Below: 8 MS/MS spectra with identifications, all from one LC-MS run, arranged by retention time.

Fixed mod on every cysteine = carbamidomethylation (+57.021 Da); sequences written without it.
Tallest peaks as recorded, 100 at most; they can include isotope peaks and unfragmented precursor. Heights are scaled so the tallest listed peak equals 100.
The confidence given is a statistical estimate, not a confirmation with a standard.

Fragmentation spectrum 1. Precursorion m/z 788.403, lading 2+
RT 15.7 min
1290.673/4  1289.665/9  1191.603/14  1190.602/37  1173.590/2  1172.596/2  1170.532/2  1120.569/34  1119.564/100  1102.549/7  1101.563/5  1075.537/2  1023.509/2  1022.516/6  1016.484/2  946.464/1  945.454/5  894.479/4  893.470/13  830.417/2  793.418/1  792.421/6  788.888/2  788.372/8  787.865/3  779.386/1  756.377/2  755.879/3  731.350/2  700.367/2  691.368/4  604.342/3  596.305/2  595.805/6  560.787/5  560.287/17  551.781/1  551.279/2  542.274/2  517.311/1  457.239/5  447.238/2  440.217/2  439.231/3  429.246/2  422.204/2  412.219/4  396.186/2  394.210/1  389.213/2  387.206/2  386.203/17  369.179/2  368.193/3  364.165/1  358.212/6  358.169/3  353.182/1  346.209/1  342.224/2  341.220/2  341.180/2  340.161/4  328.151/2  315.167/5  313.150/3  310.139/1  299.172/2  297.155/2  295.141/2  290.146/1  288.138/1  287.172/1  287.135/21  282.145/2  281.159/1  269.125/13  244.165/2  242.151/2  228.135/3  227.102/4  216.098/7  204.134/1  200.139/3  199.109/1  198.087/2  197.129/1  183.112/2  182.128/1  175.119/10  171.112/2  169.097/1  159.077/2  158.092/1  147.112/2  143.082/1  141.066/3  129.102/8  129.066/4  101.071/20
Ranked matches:
- ASQVAPETTSSKVDR 99%
Monoisotopic mass: 1574.7900 Da
Matched intensity: 80%
Fragment assignments:
175.119	y1
290.146	y2
389.213	y3
517.311	y4
604.342	y5
691.368	y6
792.421	y7
893.470	y8
447.238	y8++
1022.516	y9
1119.564	y10
560.287	y10++
1190.602	y11
595.805	y11++
1289.665	y12
159.077	b2
287.135	b3
386.203	b4
457.239	b5
158.092	y1-NH3
1101.563	y10-H2O
551.279	y10-H2O++
1172.596	y11-H2O
700.367	y13-H2O++
141.066	b2-H2O
269.125	b3-H2O
368.193	b4-H2O
369.179	b4-NH3
439.231	b5-H2O
440.217	b5-NH3
429.246	a5
169.097	AP internal
171.112	VA internal
198.087	SQ-H2O internal
199.109	PE-CO internal
200.139	QV-CO internal
216.098	SQ internal
227.102	PE internal
228.135	QV internal
297.155	SQV-H2O internal
299.172	QVA internal
310.139	PET-H2O internal
315.167	SQV internal
328.151	PET internal
101.071	Imm-Q
288.138	b3 isotope
387.206	b4 isotope
551.781	y10-H2O++ isotope
560.787	y10++ isotope
596.305	y11++ isotope
793.418	y7 isotope
894.479	y8 isotope
1120.569	y10 isotope
1173.590	y11-H2O isotope
1191.603	y11 isotope
1290.673	y12 isotope

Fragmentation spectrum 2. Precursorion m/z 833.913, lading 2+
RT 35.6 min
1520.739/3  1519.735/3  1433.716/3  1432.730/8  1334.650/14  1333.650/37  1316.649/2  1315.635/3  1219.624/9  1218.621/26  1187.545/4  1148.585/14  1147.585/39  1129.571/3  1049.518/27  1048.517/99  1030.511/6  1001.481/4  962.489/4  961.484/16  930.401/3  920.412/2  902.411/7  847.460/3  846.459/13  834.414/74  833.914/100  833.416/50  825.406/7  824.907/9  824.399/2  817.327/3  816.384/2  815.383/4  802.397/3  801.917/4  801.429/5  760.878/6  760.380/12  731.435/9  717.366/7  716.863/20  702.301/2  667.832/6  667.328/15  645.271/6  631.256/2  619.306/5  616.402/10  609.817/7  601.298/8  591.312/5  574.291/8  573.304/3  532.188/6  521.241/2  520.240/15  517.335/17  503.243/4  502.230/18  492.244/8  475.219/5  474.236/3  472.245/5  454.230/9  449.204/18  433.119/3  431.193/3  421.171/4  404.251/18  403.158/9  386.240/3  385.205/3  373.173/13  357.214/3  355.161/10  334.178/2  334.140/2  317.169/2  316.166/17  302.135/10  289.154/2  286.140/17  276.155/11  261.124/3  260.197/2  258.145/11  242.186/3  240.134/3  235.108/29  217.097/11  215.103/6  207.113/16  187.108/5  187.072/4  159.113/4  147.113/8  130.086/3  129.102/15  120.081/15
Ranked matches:
- FSVDAVSDDDVLKEK 99%
Monoisotopic mass: 1665.8097 Da
Matched intensity: 84%
Fragment assignments:
147.113	y1
276.155	y2
404.251	y3
517.335	y4
616.402	y5
731.435	y6
846.459	y7
961.484	y8
1048.517	y9
1147.585	y10
574.291	y10++
1218.621	y11
609.817	y11++
1333.650	y12
667.328	y12++
1432.730	y13
716.863	y13++
760.380	y14++
235.108	b2
334.178	b3
449.204	b4
520.240	b5
619.306	b6
129.102	y1-H2O
130.086	y1-NH3
258.145	y2-H2O
386.240	y3-H2O
472.245	y8-H2O++
1030.511	y9-H2O
1129.571	y10-H2O
1315.635	y12-H2O
217.097	b2-H2O
316.166	b3-H2O
431.193	b4-H2O
502.230	b5-H2O
601.298	b6-H2O
207.113	a2
492.244	a5
591.312	a6
824.907	parent-H2O++
833.914	parent++
159.113	SV-CO internal
187.072	DA internal
187.108	SV internal
215.103	VD internal
242.186	LK internal
286.140	VDA internal
302.135	SVD internal
373.173	SVDA internal
385.205	VDAV internal
433.119	SDDD internal
120.081	Imm-F
317.169	b3-H2O isotope
521.241	b5 isotope
667.832	y12++ isotope
717.366	y13++ isotope
760.878	y14++ isotope
825.406	parent-H2O++ isotope
834.414	parent++ isotope
847.460	y7 isotope
962.489	y8 isotope
1049.518	y9 isotope
1148.585	y10 isotope
1219.624	y11 isotope
1316.649	y12-H2O isotope
1334.650	y12 isotope

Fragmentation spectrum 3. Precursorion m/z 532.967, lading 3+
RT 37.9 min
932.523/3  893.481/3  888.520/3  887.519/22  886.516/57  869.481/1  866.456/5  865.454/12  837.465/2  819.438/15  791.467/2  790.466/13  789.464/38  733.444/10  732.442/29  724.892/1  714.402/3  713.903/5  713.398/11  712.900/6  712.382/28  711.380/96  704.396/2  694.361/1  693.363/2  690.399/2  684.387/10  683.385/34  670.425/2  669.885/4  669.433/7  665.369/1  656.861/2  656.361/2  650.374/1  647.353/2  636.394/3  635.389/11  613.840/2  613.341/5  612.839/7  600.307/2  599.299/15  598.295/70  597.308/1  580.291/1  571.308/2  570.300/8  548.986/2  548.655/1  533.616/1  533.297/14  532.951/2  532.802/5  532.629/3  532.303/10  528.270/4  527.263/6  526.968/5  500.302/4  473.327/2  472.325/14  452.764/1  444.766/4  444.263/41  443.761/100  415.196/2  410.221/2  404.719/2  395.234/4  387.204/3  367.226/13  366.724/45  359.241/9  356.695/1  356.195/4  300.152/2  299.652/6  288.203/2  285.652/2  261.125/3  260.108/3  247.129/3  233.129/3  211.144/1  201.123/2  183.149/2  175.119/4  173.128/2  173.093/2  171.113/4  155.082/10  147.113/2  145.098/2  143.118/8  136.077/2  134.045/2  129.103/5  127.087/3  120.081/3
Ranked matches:
- RPSEGALPGPYIALR 99%
Monoisotopic mass: 1595.8784 Da
Matched intensity: 82%
Fragment assignments:
175.119	y1
288.203	y2
359.241	y3
472.325	y4
635.389	y5
732.442	y6
366.724	y6++
789.464	y7
395.234	y7++
886.516	y8
443.761	y8++
500.302	y9++
527.263	b5
598.295	b6
299.652	b6++
711.380	b7
356.195	b7++
404.719	b8++
865.454	b9
869.481	y8-NH3
580.291	b6-H2O
693.363	b7-H2O
570.300	a6
683.385	a7
837.465	a9
526.968	parent-H2O+++
127.087	PG-CO internal
155.082	PG internal
183.149	LP-CO internal
211.144	LP internal
233.129	PY-CO internal
261.125	PY internal
415.196	PGPY internal
136.077	Imm-Y
300.152	b6++ isotope
356.695	b7++ isotope
367.226	y6++ isotope
444.263	y8++ isotope
444.766	y8++ 2nd isotope
473.327	y4 isotope
528.270	b5 isotope
571.308	a6 isotope
599.299	b6 isotope
600.307	b6 2nd isotope
636.394	y5 isotope
684.387	a7 isotope
694.361	b7-H2O isotope
712.382	b7 isotope
733.444	y6 isotope
790.466	y7 isotope
791.467	y7 2nd isotope
866.456	b9 isotope
887.519	y8 isotope
888.520	y8 2nd isotope

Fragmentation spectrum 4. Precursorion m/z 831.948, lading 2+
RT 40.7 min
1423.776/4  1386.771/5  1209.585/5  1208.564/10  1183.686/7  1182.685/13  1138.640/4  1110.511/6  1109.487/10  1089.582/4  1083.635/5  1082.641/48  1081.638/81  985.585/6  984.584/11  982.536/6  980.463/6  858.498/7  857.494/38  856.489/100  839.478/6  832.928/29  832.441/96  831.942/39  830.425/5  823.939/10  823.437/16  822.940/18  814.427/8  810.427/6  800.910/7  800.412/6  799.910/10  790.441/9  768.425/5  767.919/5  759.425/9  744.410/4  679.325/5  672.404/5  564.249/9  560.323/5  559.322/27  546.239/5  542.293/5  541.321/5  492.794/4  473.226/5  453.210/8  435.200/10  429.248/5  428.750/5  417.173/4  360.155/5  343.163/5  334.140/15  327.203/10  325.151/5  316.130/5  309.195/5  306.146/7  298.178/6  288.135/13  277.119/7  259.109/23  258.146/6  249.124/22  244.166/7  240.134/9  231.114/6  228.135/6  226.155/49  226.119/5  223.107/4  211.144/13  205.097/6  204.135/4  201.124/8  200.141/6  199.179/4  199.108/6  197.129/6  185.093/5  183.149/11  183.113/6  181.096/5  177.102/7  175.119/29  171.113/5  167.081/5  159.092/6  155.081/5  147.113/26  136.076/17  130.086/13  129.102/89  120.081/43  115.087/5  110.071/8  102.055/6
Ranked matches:
- EFGFTPKPSLPSISR 99%
Monoisotopic mass: 1661.8777 Da
Matched intensity: 59%
Fragment assignments:
175.119	y1
559.322	y5
672.404	y6
856.489	y8
428.750	y8++
984.584	y9
492.794	y9++
1081.638	y10
541.321	y10++
1182.685	y11
1386.771	y13
277.119	b2
334.140	b3
542.293	y5-NH3
259.109	b2-H2O
316.130	b3-H2O
564.249	b5-H2O
102.055	a1
249.124	a2
306.146	a3
822.940	parent-H2O++
831.942	parent++
167.081	PS-H2O internal
171.113	TP-CO internal
177.102	FG-CO internal
181.096	TP-H2O internal
183.113	SL-H2O internal
183.149	LP-CO internal
185.093	PS internal
199.108	TP internal
201.124	SL internal
205.097	FG internal
211.144	LP internal
226.155	PK internal
298.178	PSL internal
327.203	TPK internal
453.210	FGFT internal
120.081	Imm-F
429.248	y8++ isotope
560.323	y5 isotope
823.437	parent-H2O++ isotope
823.939	parent-H2O++ 2nd isotope
857.494	y8 isotope
858.498	y8 2nd isotope
985.585	y9 isotope
1082.641	y10 isotope
1083.635	y10 2nd isotope
1183.686	y11 isotope

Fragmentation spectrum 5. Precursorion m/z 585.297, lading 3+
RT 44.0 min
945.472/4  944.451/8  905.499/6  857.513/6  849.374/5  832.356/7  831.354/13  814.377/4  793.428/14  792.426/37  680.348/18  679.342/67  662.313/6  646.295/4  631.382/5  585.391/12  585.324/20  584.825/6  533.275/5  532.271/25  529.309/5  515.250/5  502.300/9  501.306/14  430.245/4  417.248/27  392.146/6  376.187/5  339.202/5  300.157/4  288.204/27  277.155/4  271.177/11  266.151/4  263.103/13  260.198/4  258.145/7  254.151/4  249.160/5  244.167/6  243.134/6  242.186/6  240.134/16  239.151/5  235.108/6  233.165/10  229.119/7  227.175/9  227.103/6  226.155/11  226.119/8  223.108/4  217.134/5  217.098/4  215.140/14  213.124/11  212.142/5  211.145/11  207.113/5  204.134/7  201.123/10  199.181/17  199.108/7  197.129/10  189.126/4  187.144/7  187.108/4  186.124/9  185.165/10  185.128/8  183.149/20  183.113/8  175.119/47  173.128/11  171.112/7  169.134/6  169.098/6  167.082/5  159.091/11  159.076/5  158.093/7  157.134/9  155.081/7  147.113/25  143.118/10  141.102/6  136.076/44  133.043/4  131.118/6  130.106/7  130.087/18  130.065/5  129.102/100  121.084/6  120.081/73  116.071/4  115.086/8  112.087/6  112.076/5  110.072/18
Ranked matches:
- QKEGYGDALLFDELR 99%
Monoisotopic mass: 1752.8683 Da
Matched intensity: 40%
Fragment assignments:
175.119	y1
288.204	y2
417.248	y3
532.271	y4
679.342	y5
792.426	y6
849.374	b8
158.093	y1-NH3
271.177	y2-NH3
515.250	y4-NH3
662.313	y5-NH3
239.151	b2-H2O
240.134	b2-NH3
120.081	b2-H2O++
944.451	b9-H2O
300.157	DAL internal
376.187	LFD internal
392.146	FDE internal
112.087	Imm-R-NH3
136.076	Imm-Y
533.275	y4 isotope
680.348	y5 isotope
793.428	y6 isotope

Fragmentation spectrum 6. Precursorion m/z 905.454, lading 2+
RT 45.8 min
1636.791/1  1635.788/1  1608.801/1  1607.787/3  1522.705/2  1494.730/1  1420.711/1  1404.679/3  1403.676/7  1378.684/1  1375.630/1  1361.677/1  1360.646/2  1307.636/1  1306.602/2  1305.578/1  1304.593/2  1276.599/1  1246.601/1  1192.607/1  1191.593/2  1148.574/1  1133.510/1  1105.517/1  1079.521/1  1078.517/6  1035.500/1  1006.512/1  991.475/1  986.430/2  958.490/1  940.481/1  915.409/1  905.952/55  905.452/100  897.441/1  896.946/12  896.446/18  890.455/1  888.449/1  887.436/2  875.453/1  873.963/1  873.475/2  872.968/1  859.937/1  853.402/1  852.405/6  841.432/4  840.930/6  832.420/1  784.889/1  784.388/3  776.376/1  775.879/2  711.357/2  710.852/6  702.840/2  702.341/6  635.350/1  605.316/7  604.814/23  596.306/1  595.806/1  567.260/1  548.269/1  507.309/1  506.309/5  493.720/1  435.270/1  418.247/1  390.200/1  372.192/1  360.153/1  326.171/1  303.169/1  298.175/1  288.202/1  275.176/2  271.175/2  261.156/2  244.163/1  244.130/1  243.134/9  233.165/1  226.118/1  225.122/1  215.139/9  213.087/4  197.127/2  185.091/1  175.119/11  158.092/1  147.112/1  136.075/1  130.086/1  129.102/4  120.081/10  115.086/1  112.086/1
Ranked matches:
- ELFPDISRGCEAFLR 99%
Monoisotopic mass: 1808.8880 Da
Matched intensity: 89%
Fragment assignments:
175.119	y1
288.202	y2
435.270	y3
506.309	y4
635.350	y5
852.405	y7
548.269	y9++
604.814	y10++
1420.711	y12
710.852	y12++
784.388	y13++
840.930	y14++
243.134	b2
390.200	b3
958.490	b8
1304.593	b11
1375.630	b12
1522.705	b13
1635.788	b14
158.092	y1-NH3
271.175	y2-NH3
418.247	y3-NH3
991.475	y8-NH3
1078.517	y9-NH3
1191.593	y10-NH3
595.806	y10-H2O++
596.306	y10-NH3++
1306.602	y11-NH3
1403.676	y12-NH3
702.341	y12-NH3++
775.879	y13-NH3++
832.420	y14-NH3++
225.122	b2-H2O
372.192	b3-H2O
940.481	b8-H2O
215.139	a2
1276.599	a11
1607.787	a14
896.446	parent-H2O++
905.452	parent++
185.091	PD-CO internal
213.087	PD internal
326.171	PDI internal
360.153	FPD internal
112.086	Imm-R-NH3
120.081	Imm-F
507.309	y4 isotope
605.316	y10++ isotope
702.840	y12-NH3++ isotope
711.357	y12++ isotope
776.376	y13-NH3++ isotope
784.889	y13++ isotope
841.432	y14++ isotope
853.402	y7 isotope
896.946	parent-H2O++ isotope
897.441	parent-H2O++ 2nd isotope
905.952	parent++ isotope
1079.521	y9-NH3 isotope
1404.679	y12-NH3 isotope
1608.801	a14 isotope
1636.791	b14 isotope

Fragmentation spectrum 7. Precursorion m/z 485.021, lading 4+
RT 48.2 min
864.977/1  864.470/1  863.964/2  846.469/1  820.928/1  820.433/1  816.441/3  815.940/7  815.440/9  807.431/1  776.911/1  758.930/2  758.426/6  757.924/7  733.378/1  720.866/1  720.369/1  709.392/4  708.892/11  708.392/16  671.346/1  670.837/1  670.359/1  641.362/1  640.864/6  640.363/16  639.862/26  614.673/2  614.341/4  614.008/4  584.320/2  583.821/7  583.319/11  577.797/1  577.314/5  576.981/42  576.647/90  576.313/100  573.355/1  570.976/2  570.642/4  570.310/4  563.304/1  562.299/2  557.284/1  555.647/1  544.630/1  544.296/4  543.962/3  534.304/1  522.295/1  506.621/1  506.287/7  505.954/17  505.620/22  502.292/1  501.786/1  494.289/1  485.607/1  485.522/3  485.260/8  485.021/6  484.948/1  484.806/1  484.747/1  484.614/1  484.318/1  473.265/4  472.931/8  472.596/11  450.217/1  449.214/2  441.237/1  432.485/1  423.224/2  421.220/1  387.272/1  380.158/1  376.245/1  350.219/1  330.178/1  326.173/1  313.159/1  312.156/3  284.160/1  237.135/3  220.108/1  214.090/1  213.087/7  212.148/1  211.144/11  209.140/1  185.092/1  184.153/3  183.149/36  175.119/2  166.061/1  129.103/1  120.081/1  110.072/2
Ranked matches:
- PIPDVHLYRLCWVLR 99%
Monoisotopic mass: 1936.0505 Da
Matched intensity: 93%
Fragment assignments:
175.119	y1
387.272	y3
573.355	y4
733.378	y5
846.469	y6
501.786	y7++
583.319	y8++
639.862	y9++
708.392	y10++
472.596	y10+++
757.924	y11++
505.620	y11+++
815.440	y12++
543.962	y12+++
863.964	y13++
576.313	y13+++
432.485	y13++++
614.008	y14+++
211.144	b2
423.224	b4
522.295	b5
330.178	b6++
183.149	a2
485.021	parent++++
185.092	PD-CO internal
209.140	VH-CO internal
213.087	PD internal
237.135	VH internal
312.156	PDV internal
326.173	IPD internal
350.219	VHL internal
449.214	PDVH internal
562.299	PDVHL internal
110.072	Imm-H
184.153	a2 isotope
212.148	b2 isotope
214.090	PD internal isotope
313.159	PDV internal isotope
450.217	PDVH internal isotope
472.931	y10+++ isotope
473.265	y10+++ 2nd isotope
502.292	y7++ isotope
505.954	y11+++ isotope
506.287	y11+++ 2nd isotope
506.621	y11+++ 3rd isotope
544.296	y12+++ isotope
544.630	y12+++ 2nd isotope
563.304	PDVHL internal isotope
576.647	y13+++ isotope
576.981	y13+++ 2nd isotope
577.314	y13+++ 3rd isotope
583.821	y8++ isotope
584.320	y8++ 2nd isotope
614.341	y14+++ isotope
614.673	y14+++ 2nd isotope
640.363	y9++ isotope
640.864	y9++ 2nd isotope
641.362	y9++ 3rd isotope
708.892	y10++ isotope
709.392	y10++ 2nd isotope
758.426	y11++ isotope
758.930	y11++ 2nd isotope
815.940	y12++ isotope
816.441	y12++ 2nd isotope
864.470	y13++ isotope
864.977	y13++ 2nd isotope

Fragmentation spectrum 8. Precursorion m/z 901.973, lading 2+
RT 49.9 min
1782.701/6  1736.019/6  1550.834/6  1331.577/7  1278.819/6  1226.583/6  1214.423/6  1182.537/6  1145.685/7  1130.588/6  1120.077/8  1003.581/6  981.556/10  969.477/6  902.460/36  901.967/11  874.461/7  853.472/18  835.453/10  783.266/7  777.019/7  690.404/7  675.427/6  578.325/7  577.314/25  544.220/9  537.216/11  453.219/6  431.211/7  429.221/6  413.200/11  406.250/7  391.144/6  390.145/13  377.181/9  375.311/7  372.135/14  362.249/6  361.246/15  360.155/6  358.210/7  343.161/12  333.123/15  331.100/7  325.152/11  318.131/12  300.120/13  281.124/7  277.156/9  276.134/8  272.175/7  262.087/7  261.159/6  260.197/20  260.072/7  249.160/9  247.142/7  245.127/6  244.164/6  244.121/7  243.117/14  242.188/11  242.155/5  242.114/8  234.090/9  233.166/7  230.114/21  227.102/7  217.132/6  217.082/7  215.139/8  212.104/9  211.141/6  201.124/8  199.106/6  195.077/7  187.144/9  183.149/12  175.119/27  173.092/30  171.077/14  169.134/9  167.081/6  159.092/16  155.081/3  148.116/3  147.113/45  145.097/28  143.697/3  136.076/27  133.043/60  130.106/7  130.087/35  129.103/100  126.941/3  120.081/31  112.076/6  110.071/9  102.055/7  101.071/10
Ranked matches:
- TACTQFIKYISETLK 99%
Monoisotopic mass: 1801.9284 Da
Matched intensity: 52%
Fragment assignments:
147.113	y1
260.197	y2
361.246	y3
577.314	y5
690.404	y6
853.472	y7
981.556	y8
173.092	b2
333.123	b3
129.103	y1-H2O
130.087	y1-NH3
242.188	y2-H2O
835.453	y7-H2O
155.081	b2-H2O
544.220	b5-H2O
145.097	a2
901.967	parent++
300.120	SET-H2O internal
318.131	SET internal
372.135	CTQ-H2O internal
377.181	TQF internal
390.145	CTQ internal
431.211	ISET internal
537.216	CTQF internal
101.071	Imm-Q
102.055	Imm-E
120.081	Imm-F
133.043	Imm-C(cam)
136.076	Imm-Y
130.106	y1-H2O isotope
148.116	y1 isotope
362.249	y3 isotope

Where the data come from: Sample details: run type: standard. Fragmented by HCD. The sample consists of synthetic peptides.